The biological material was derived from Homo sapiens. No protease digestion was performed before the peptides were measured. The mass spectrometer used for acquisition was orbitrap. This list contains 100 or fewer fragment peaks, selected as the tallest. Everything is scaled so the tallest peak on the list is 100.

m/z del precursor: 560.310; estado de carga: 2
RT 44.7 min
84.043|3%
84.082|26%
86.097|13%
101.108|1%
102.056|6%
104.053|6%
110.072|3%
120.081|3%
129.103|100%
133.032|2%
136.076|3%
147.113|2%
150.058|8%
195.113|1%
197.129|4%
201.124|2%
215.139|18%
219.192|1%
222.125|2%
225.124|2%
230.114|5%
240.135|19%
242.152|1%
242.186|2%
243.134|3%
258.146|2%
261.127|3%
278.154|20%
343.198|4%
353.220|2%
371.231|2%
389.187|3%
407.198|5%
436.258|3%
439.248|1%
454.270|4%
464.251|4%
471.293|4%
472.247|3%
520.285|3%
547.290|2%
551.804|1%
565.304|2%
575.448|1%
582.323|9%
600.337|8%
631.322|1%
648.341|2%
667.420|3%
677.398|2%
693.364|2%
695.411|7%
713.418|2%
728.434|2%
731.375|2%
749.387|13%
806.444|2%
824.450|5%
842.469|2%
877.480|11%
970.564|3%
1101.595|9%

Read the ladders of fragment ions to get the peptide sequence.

The precursor ion (m/z 560.310, charge 2+) has a neutral mass of 1118.605 Da.

y ions read from the C-terminal end; the starting point is water plus a proton (19.018):
y1 150.058: +131.040 = M
y2 278.154: +128.096 = K
y3 407.198: +129.044 = E
y4 520.285: +113.087 = L/I
y5 648.341: +128.056 = Q
y6 749.387: +101.046 = T
y7 877.480: +128.093 = K
From the final y ion to the full peptide (MH+): 242.13 = possibly E + L/I, or K + N (order not shown)

The b series goes from the N-terminus, and its starting value is a proton (1.007):
b2 243.134: +242.127 = possibly E + L/I, or K + N (order not shown)
b3 371.231: +128.097 = K
b5 600.337: +229.106 = possibly Q + T (order not shown)
b6 713.418: +113.081 = L/I
b7 842.469: +129.051 = E
b8 970.564: +128.095 = K
Gap between the last b ion and the whole peptide (MH+, less water): 131.04 = M

Sequence with mass gaps: (242.127 Da)KTQLEKM. L = Leu or Ile.

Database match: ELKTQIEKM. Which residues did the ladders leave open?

242.127: EL, 242.127 by calculation
Its calculated mass is 1118.601 Da, and the precursor gives 1118.605.

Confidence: confident
Identified fragments: immonium E-H2O 84.043 | immonium K-NH3 84.082 | immonium L/I 86.097 | immonium K 101.108 | a1 102.056 | immonium M 104.053 | y1 150.058 | a2 215.139 | b2-H2O 225.124 | internal-TQ 230.114 | internal-EK-H2O 240.135 | internal-QI 242.152 | internal-LK 242.186 | b2 243.134 | internal-EK 258.146 | y2-NH3 261.127 | y2 278.154 | internal-TQI 343.198 | b3-H2O 353.220 | b3 371.231 | y3-H2O 389.187 | y3 407.198 | y7++ 439.248 | b4-H2O 454.270 | internal-LKTQ 471.293 | y4 520.285 | prec-NH3++ 551.804 | b5-H2O 582.323 | b5 600.337 | y5-NH3 631.322 | y5 648.341 | b6-H2O 695.411 | b6 713.418 | y6-H2O 731.375 | y6 749.387 | b7-H2O 824.450 | b7 842.469 | y7 877.480 | b8 970.564